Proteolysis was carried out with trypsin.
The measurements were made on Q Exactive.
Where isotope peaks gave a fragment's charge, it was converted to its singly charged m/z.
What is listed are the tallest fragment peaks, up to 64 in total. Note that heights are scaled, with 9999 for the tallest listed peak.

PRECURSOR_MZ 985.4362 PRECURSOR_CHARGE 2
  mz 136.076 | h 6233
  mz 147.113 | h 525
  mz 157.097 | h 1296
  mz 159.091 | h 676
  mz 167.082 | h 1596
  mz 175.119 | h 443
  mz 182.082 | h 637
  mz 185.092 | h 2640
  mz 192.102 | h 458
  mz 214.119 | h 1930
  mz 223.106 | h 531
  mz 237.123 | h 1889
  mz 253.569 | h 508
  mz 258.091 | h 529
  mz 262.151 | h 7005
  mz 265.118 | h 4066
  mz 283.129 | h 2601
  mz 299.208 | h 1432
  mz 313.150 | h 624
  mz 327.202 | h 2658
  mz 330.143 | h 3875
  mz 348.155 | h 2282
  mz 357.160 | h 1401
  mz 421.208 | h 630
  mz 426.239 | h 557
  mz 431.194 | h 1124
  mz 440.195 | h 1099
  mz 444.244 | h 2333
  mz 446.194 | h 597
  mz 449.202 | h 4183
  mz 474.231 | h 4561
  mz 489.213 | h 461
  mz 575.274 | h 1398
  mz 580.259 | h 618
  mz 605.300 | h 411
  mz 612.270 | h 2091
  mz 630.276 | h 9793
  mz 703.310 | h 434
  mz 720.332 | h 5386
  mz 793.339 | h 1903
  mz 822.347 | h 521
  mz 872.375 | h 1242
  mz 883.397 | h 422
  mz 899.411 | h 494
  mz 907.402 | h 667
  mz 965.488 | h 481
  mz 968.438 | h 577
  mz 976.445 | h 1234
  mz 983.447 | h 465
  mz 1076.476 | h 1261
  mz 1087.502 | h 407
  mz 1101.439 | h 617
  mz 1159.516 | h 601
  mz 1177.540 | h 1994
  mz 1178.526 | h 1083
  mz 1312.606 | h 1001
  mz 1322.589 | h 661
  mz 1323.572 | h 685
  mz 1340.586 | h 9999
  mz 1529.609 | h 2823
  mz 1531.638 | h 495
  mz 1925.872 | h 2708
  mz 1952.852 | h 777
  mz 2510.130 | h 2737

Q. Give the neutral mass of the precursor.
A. Applying (m/z − 1.00728) × 2 yields 1968.858 Da.

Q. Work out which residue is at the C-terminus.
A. Tyrosine (Y).

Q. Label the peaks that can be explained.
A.
136.076: Imm-Y
157.097: internal PS-CO
167.082: internal PS-H2O
182.082: y1
185.092: internal PS
258.091: internal PC(+57.02)
265.118: y2-H2O
283.129: y2
330.143: internal YPS-H2O
348.155: internal YPS
357.160: internal PC(+57.02)V
446.194: y3
449.202: internal TYPS
489.213: b8^2
580.259: b10-H2O^2
605.300: b5
612.270: y5-H2O
630.276: y5
703.310: b6-NH3
720.332: b6
793.339: y6
976.445: precursor-H2O^2
1076.476: b9
1159.516: b10-H2O
1177.540: b10
1312.606: a11
1322.589: b11-H2O
1323.572: b11-NH3
1340.586: b11

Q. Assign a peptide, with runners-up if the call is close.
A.
* KAYNQDPC(+57.02)VTYPSYTY (prob. 99%)

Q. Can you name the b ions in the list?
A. b5, b6, b8, b9, b10 and b11.

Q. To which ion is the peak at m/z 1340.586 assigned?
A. Ion: b11. m/z: 1340.586. Corresponds to the first 11 residues (KAYNQDPCVTY), charge 1+.

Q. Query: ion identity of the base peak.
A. m/z 1340.586: b11, the first 11 residues (KAYNQDPCVTY), charge 1+.